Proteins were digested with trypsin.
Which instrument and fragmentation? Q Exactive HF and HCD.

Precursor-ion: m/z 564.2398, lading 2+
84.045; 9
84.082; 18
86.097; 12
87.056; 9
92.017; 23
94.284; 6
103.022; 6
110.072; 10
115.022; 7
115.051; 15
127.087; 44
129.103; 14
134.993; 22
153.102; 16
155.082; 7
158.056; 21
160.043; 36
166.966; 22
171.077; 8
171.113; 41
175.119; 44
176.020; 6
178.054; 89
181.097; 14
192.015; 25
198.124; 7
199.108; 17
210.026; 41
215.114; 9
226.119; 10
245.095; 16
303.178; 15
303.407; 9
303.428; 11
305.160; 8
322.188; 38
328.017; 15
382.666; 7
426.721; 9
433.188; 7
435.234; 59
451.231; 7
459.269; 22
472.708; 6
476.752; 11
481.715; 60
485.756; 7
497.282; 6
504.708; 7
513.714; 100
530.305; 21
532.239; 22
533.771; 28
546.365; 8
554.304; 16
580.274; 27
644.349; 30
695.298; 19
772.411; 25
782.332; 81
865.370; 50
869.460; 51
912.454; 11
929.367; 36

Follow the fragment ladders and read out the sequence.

A neutral mass of 1126.465 Da follows from the precursor at m/z 564.2398 with charge 2+.

y series | from C-terminus | start H2O + H+ (19.018):
y1 175.119: +156.101 = R
y2 322.188: +147.069 = F
y3 451.231: +129.043 = E
y4 580.274: +129.043 = E
y5 695.298: +115.024 = D
y6 782.332: +87.034 = S
y7 929.367: +147.035 = M(+15.99)
How far from the last y ion to MH+? 198.11 = possibly P + T

Sequence with mass gaps: <gap 198.11>M[+15.9949]SDEEFR.

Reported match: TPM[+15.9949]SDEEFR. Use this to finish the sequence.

The gap of 198.11 is TP, calculated 198.100.
Whole peptide: calculated 1126.460 Da, measured 1126.465.

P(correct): 99%
Fragment annotation:
y1 175.119
y2 322.188
y3 451.231
y4 580.274
y5 695.298
y6 782.332
y7 929.367
y8 2+ 513.714
b2 199.108
y2-NH3 305.160
y6-H2O 2+ 382.666
y7-CH4SO 865.370
y8-CH4SO 2+ 481.715
y8-H2O 2+ 504.708
b2-H2O 181.097
a2 171.113
precursor-CH4SO 2+ 532.239
imm(E-H2O) 84.045